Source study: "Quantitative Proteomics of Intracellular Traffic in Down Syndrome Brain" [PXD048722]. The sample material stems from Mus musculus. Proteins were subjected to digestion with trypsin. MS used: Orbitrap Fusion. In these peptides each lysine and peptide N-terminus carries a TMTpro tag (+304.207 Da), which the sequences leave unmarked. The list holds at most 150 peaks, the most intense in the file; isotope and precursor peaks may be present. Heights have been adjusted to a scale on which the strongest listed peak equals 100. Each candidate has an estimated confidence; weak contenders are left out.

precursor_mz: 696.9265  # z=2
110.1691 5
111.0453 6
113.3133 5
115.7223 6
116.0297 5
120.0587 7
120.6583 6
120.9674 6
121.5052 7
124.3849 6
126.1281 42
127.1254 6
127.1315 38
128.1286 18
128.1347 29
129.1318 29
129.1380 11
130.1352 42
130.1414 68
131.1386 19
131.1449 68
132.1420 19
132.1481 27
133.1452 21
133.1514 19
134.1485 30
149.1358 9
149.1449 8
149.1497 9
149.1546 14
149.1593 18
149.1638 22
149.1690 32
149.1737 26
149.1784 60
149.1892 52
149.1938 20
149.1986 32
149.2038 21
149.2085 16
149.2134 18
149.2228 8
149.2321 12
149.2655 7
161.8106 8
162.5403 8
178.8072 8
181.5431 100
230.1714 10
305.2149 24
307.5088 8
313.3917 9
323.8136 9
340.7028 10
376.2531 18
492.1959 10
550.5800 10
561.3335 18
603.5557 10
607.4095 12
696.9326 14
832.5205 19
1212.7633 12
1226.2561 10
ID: AANPQKVG - 0.90
Modifications: only the fixed ones
Theoretical neutral mass: 1391.8382 Da
Bond coverage: 3 of 7
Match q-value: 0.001
From protein: RNA-binding protein Nova-1 (Nova1, Q9JKN6)
Location: 500-507
Precursor neutral mass: 1391.838 Da
Stretches of unproven order: A2-N3, P4-Q5, K6-G8
Matched peaks:
126.1281 → tag reporter
127.1254 → tag reporter
127.1315 → tag reporter
128.1286 → tag reporter
128.1347 → tag reporter
129.1318 → tag reporter
129.1380 → tag reporter
130.1352 → tag reporter
130.1414 → tag reporter
131.1386 → tag reporter
131.1449 → tag reporter
132.1420 → tag reporter
132.1481 → tag reporter
133.1452 → tag reporter
133.1514 → tag reporter
134.1485 → tag reporter
305.2149 → tag ion
376.2531 → b1
561.3335 → b3
607.4095 → y3
832.5205 → y5